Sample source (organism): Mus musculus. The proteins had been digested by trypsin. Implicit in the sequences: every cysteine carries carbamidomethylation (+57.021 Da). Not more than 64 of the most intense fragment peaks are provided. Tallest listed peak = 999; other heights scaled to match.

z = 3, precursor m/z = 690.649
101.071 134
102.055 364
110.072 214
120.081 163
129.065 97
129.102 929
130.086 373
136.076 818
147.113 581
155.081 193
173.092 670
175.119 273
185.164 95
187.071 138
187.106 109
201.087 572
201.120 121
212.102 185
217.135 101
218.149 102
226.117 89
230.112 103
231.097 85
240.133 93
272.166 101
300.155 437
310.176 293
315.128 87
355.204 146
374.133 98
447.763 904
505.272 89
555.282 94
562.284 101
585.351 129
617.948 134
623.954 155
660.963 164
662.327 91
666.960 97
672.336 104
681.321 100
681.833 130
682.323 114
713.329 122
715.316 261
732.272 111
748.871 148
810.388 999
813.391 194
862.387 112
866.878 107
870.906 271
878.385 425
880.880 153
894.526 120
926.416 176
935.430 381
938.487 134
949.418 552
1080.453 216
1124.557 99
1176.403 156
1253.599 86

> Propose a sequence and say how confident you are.
AEEDEDKEDDFRAPLYK
Confidence: 0.99

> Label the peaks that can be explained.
{"y1 +K": 147.11, "y2 +Y": 310.18, "y7": 894.53, "y7^2+": 447.76, "y8^2+ +D": 505.27, "y9 +D": 1124.56, "y10 +E": 1253.60, "y12^2+ +DK": 748.87, "y13^2+ +E": 813.39, "y14^2+ +D": 870.91, "y15^2+ +E": 935.43, "y15^3+": 623.95, "b2 +AE": 201.09, "b10": 1176.40, "b15^2+": 880.88, "y1-18": 129.10, "y1-17": 130.09, "y14-17^2+": 862.39, "y15-18^2+": 926.42, "a2": 173.09, "immonium E": 102.06, "immonium F": 120.08, "immonium Y": 136.08}